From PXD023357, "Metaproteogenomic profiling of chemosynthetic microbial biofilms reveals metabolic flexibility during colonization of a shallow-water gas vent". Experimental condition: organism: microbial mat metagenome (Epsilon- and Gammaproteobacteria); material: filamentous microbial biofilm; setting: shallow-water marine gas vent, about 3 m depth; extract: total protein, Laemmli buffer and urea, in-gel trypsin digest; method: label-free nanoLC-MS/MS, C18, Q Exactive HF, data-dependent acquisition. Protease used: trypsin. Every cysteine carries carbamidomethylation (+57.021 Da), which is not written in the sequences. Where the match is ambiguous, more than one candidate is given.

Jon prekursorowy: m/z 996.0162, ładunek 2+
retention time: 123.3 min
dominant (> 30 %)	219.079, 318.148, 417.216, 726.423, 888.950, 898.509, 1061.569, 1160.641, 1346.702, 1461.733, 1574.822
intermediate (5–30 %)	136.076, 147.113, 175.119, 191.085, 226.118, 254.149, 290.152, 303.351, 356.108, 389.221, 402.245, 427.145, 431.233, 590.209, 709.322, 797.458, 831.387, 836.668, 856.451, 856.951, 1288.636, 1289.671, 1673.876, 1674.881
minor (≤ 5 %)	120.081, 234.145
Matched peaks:
- y1, 175.12
- y3, 402.25
- y6, 726.42
- y7, 797.46
- y8, 898.51
- y9, 1061.57
- y10, 1160.64
- y11, 1289.67
- y12, 1346.70
- y13, 1461.73
- y14, 1574.82
- y15, 1673.88
- b2, 219.08
- b3, 318.15
- b4, 417.22
- b8, 831.39
- b3-CH4SO, 254.15
- a2, 191.09
- a3, 290.15
- a4, 389.22
- immonium Y, 136.08
- y15 13C, 1674.88
Proposed peptide: M[Oxidation]AVVLDGEVYTAPNIVQR
Probability correct: 0.99
Modified residues: oxidation on M1; Theoretical neutral mass: 1990.0194 Da; Error: -0.8 ppm; Intensity explained: 78%; Backbone bonds with an ion: 13 of 17; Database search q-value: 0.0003; Neutral mass: 1990.018 Da; Residues whose order the peaks leave open: M1-A2, P13-I15, V16-Q17